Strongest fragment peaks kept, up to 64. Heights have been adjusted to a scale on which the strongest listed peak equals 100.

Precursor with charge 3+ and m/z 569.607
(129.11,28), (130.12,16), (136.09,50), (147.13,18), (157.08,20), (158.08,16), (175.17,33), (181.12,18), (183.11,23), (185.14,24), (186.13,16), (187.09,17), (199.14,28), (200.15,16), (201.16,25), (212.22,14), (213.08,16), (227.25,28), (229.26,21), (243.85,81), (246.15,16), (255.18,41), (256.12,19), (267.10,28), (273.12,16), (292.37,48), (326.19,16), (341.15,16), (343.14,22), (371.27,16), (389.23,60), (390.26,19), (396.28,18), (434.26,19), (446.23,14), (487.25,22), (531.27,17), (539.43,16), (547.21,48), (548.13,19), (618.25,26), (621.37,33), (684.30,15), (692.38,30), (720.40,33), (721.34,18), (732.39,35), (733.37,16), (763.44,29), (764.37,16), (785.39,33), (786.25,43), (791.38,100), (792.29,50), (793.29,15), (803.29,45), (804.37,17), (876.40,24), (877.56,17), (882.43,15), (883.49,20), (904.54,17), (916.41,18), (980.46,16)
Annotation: y1 at 175.17 | y3 at 371.27 | y7++ at 396.28 | y6 at 720.40 | y6 isotope at 721.34 | b6 at 785.39 | y7 at 791.38 | y7 isotope at 792.29 | b7 at 916.41
Top hit: QNSWLRMADM(+15.99)SVPR
Est. probability: 0.95
Molecular formula: C71H115N23O22S2
Intensity explained: 19%
Bonds covered: 5 of 13
Protein: Kelch-like protein 15 (Klhl15, A2AAX3)
Precursor neutral mass: 1705.799 Da
Residues the ladder does not order: Q1-R6, D9-S11, V12-P13

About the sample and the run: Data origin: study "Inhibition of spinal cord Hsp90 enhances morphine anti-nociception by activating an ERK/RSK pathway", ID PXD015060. Sample origin: Mus musculus. These spectra were measured on Orbitrap Fusion Lumos. Fragments were measured at unit resolution, so match them within 0.5 m/z.